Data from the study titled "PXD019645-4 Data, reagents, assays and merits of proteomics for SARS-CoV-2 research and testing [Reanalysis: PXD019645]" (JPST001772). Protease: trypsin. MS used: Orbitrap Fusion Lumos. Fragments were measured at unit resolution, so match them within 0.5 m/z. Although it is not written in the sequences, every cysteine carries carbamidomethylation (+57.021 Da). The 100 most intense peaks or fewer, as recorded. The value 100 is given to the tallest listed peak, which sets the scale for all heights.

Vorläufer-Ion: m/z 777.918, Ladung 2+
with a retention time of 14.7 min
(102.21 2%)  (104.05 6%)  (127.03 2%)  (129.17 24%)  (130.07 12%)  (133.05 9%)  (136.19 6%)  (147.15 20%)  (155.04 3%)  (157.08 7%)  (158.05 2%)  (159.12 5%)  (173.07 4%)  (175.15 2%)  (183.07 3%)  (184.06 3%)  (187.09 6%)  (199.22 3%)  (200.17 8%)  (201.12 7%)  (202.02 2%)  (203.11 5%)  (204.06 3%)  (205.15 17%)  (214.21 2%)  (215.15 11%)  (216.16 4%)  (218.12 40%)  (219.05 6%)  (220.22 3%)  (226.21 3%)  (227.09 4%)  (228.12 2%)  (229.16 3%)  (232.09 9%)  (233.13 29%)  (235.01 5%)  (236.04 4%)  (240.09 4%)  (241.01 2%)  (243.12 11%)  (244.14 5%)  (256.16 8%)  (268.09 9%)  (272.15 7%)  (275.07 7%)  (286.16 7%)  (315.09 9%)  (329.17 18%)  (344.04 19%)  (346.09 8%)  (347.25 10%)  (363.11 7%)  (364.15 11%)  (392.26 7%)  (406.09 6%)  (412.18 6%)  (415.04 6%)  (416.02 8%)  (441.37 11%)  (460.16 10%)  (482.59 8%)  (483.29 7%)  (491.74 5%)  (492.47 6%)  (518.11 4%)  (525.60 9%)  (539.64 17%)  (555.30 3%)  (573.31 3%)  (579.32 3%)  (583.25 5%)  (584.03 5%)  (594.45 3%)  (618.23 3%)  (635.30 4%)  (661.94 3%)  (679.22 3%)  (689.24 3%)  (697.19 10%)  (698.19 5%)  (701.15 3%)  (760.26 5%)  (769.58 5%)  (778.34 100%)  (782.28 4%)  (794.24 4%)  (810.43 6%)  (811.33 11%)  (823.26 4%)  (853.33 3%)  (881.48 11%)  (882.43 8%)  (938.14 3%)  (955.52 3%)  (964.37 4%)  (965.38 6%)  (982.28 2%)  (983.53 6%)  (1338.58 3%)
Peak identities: 147.15 [y(1) +K] | 218.12 [y(2) +A] | 347.25 [y(3) +E] | 460.16 [y(4) +L] | 573.31 [y(5) +I] | 268.09 [b(2) +[Gln->pyro-Glu]-QR] | 583.25 [b(4) +WE] | 697.19 [b(5) +N] | 810.43 [b(6) +I] | 881.48 [b(7) +A] | 982.28 [b(8) +T] | 129.17 [y(1)-H2O] | 200.17 [y(2)-H2O] | 955.52 [y(9)-NH3] | 679.22 [b(5)-H2O] | 964.37 [b(8)-H2O] | 965.38 [b(8)-NH3] | 240.09 [a(2)] | 853.33 [a(7)] | 159.12 [immonium W] | 698.19 [b(5) 13C] | 882.43 [b(7) 13C]
Top candidate: [Gln->pyro-Glu]-QRWENIATILEAK (99%)
Molecular formula: C70H111N19O21
Explained intensity: 26%
Cleavages seen: 10 of 12
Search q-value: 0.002
Observed mass: 1553.821 Da
Stretches of unproven order: Q1-R2, W3-E4